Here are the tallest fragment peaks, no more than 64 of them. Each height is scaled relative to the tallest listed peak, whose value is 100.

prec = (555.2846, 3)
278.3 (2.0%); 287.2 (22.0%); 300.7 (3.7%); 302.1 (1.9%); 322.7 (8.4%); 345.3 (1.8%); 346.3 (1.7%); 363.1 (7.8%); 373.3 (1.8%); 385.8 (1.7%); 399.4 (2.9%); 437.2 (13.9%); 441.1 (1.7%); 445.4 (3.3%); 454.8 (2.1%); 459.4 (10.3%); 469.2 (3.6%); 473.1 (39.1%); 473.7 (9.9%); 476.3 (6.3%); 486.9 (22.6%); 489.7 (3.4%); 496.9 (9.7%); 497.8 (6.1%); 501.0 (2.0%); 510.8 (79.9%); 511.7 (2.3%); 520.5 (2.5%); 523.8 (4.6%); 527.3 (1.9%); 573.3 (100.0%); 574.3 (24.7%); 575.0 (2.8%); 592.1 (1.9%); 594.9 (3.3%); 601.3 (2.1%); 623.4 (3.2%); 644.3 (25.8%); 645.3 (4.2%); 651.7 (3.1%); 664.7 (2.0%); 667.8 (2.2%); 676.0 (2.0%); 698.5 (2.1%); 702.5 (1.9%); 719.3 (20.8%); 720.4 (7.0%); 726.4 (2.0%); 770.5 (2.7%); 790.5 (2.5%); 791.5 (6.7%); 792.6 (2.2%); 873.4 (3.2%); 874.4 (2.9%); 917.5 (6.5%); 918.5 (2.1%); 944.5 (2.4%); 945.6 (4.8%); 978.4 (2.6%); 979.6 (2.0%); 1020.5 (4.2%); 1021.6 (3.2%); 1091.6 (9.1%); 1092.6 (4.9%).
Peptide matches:
1. QSM(+15.99)VNSLPAFPTDIK (0.90)
PTMs: oxidation on M3; Calculated mass: 1662.8287 Da; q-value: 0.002; Precursor neutral mass: 1662.832 Da
Fragment assignments: 476.3 y4, 573.3 y5, 287.2 y5(2+), 791.5 y7, 363.1 b3, 873.4 b8, 437.2 b8(2+), 944.5 b9, 473.1 b9(2+), 1091.6 b10, 594.9 b11(2+), 459.4 y4-NH3, 574.3 y5 iso1, 792.6 y7 iso1, 1092.6 b10 iso1

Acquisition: The study covers Mus musculus and Rattus norvegicus. Sample details: material: brain membrane fraction; treatment: affinity purification with anti-RTN4R; method: Orbitrap Elite, CID top10. The digesting enzyme was trypsin. Low-resolution MS/MS; allow 0.5 m/z on fragment masses.